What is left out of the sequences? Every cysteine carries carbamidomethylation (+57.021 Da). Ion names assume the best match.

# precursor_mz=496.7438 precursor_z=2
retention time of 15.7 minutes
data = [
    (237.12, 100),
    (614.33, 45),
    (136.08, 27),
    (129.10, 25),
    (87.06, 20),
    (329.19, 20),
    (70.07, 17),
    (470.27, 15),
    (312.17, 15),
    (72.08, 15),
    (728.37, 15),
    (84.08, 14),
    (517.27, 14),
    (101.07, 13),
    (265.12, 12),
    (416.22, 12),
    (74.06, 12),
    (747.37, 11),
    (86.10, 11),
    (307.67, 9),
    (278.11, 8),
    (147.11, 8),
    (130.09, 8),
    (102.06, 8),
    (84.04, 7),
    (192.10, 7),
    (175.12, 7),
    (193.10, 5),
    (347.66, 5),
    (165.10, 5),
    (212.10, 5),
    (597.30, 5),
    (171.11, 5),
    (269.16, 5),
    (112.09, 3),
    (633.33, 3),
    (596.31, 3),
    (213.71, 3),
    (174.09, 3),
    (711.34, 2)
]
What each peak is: 175.12 [y1]; 329.19 [y3]; 416.22 [y4]; 517.27 [y5]; 614.33 [y6]; 307.67 [y6^2]; 728.37 [y7]; 265.12 [b2]; 312.17 [y3-NH3]; 596.31 [y6-H2O]; 597.30 [y6-NH3]; 711.34 [y7-NH3]; 74.06 [a1]; 237.12 [a2]; 212.10 [int(NP)]; 278.11 [int(YN)]; 70.07 [imm. P]; 87.06 [imm. N]; 112.09 [imm. R-NH3]; 136.08 [imm. Y]
Candidates, best first:
1. TYNPTSPGR - 0.99
Modifications: none
Elemental formula: C42H65N13O15
Calculated monoisotopic mass: 991.4723 Da
Precursor error: +0.7 ppm
Matched intensity: 66%
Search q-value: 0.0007
Precursor neutral mass: 991.473 Da
Order not fixed by the main ion series: T1-Y2, P7-G8

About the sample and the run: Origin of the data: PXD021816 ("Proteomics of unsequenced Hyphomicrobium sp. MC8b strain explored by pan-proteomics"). Organism: Hyphomicrobium sp. MC8b. Recorded for this sample: strain: MC8b; material: cells; medium: mineral minimal medium; time: exponential phase; genome: PRJEB40967. Proteins were cut into peptides with trypsin. MS/MS acquired on Q Exactive HF.